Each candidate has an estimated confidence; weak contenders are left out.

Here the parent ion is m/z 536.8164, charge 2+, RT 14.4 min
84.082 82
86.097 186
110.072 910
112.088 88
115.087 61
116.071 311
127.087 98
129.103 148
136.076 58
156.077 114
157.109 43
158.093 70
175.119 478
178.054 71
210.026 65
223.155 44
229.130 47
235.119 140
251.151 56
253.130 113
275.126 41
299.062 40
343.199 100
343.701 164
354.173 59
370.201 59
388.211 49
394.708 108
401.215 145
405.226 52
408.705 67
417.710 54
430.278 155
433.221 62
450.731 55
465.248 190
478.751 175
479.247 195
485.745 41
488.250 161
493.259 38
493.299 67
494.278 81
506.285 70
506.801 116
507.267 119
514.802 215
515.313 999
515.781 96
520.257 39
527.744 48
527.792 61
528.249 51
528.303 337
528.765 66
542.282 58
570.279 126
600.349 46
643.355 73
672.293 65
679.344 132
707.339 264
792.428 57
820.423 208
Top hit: not identified

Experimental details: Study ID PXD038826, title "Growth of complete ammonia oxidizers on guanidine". Organism(s): Candidatus Nitrospira inopinata. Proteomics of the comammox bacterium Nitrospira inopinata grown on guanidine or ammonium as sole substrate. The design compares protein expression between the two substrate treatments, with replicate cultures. Protein digestion was performed with trypsin. Fragment spectra were generated by HCD and measured on Q Exactive HF.